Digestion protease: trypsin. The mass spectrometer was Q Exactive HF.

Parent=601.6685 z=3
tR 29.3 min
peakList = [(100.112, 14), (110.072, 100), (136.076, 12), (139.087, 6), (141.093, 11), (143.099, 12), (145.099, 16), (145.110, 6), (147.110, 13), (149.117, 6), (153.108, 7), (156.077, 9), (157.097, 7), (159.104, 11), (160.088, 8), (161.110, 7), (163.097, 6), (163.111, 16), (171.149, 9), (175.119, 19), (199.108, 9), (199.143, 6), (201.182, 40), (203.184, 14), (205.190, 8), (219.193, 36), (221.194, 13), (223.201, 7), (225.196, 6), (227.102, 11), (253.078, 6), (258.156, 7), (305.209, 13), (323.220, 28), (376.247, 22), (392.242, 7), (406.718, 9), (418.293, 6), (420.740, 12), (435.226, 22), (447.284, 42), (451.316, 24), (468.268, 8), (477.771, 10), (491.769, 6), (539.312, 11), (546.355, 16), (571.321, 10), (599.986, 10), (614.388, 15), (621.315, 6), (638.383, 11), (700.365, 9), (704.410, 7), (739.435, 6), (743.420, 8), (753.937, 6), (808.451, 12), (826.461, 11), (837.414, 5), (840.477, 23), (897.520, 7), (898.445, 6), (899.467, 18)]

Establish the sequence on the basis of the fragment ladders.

The precursor, m/z 601.6685 with charge state 3+, has neutral mass 1801.984 Da.

y ladder, starting at 19.018 for water plus a proton, read from the C-terminus:
y1 451.316: +432.298 = K(+304.21)
y2 614.388: +163.072 = Y
y3 743.420: +129.032 = E
y4 840.477: +97.057 = P
Taking the last y ion from MH+ leaves 962.51 = an open gap

b series read N-terminus first; origin at a proton (1.007):
b1 392.242: +391.235 = S with the terminal +304.21
b2 539.312: +147.070 = F
b3 638.383: +99.071 = V
b4 739.435: +101.052 = T
b5 826.461: +87.026 = S

Across the two ladders, b 826.461 to the complement of y 840.477: 137.06 = H

Record: peptide [+304.2054]-SFVTSHPEYK[+304.2054], matched; mass 1801.982 Da, calculated.

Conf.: confident
Identified fragments: 451.32 y1 | 614.39 y2 | 743.42 y3 | 840.48 y4 | 420.74 y4++ | 392.24 b1 | 539.31 b2 | 638.38 b3 | 739.44 b4 | 826.46 b5 | 808.45 b5-H2O | 435.23 FVTS internal | 110.07 imm(H) | 136.08 imm(Y)